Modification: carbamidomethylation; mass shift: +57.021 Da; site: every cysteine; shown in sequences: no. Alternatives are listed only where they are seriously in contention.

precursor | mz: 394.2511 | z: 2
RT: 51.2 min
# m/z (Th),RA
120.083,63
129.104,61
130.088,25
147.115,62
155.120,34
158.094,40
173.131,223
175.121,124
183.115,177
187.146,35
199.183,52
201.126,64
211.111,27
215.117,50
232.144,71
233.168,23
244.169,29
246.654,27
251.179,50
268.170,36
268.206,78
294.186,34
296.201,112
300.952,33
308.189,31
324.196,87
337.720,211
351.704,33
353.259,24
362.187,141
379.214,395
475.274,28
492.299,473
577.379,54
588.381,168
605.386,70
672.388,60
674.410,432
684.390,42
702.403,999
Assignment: LS(-h2o)IIFGR
Certainty: 90%
Modifications: dehydration on S2
Formula: C38H62N10O8
Calculated monoisotopic mass: 786.4752 Da
Precursor mass error: +15.8 ppm
Share of listed intensity explained: 48%
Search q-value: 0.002
Protein match: DEAD-box ATP-dependent RNA helicase CshA (cshA, A0A2X0QDV6)
Position in protein: 242-248
Precursor neutral mass: 786.488 Da
Order taken from the database: none
Marked peaks: 120.083 = imm. F, 155.120 = a2+, 158.094 = y1-NH3+, 175.121 = y1+, 183.115 = b2+, 215.117 = y2-NH3+, 232.144 = y2+, 246.654 = y4++, 268.206 = a3+, 296.201 = b3+, 362.187 = y3-NH3+, 379.214 = y3+, 475.274 = y4-NH3+, 492.299 = y4+, 605.386 = y5+, 674.410 = y6+

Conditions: Sample details: material: bacterial cells; medium: meat simulation medium; time: exponential growth phase. Protease used: trypsin. MS instrument: Q Exactive HF-X | fragmentation: HCD.